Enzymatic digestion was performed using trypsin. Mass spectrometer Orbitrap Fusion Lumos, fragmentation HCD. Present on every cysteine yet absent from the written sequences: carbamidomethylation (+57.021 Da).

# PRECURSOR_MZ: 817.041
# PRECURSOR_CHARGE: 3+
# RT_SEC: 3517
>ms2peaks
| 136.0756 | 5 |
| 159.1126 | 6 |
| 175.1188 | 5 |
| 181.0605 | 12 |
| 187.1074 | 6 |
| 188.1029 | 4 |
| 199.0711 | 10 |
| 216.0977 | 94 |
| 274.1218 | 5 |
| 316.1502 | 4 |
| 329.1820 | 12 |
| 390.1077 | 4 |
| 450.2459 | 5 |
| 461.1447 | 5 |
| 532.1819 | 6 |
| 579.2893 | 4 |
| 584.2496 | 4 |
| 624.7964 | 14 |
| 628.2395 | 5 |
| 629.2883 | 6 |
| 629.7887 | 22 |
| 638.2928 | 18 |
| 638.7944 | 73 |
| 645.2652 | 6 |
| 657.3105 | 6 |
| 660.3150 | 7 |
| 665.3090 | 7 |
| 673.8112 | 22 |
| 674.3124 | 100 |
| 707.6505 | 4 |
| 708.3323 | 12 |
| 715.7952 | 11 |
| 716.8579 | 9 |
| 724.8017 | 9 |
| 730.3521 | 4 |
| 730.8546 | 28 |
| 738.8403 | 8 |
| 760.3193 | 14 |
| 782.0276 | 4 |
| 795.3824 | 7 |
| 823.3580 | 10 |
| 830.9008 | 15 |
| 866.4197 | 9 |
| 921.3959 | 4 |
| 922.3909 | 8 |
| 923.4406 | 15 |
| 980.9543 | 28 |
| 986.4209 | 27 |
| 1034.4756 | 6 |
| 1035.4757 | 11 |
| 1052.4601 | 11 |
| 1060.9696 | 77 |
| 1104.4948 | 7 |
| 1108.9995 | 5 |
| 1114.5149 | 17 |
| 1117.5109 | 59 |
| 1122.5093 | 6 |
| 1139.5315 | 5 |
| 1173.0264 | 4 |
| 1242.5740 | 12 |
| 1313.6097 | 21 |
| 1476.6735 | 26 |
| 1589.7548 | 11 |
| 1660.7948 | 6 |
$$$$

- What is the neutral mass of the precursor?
  Neutral mass = 3 × (m/z − 1.00728) = 2448.101 Da.

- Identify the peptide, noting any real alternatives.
  SQICDNAALYAQKYDEEFQR (confident)

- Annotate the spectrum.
  175.1188 (y1+), 450.2459 (y3+), 579.2893 (y4+), 708.3323 (y5+), 823.3580 (y6+), 986.4209 (y7+), 1114.5149 (y8+), 1242.5740 (y9+), 1313.6097 (y10+), 657.3105 (y10++), 1476.6735 (y11+), 738.8403 (y11++), 1589.7548 (y12+), 795.3824 (y12++), 1660.7948 (y13+), 830.9008 (y13++), 866.4197 (y14++), 923.4406 (y15++), 980.9543 (y16++), 1060.9696 (y17++), 707.6505 (y17+++), 1117.5109 (y18++), 216.0977 (b2+), 329.1820 (b3+), 1052.4601 (y17-NH3++), 1108.9995 (y18-NH3++), 1173.0264 (y19-NH3++), 199.0711 (b2-NH3+), 188.1029 (a2+), 274.1218 (IC internal), 390.1077 (CDN internal), 461.1447 (CDNA internal), 136.0756 (imm. Y)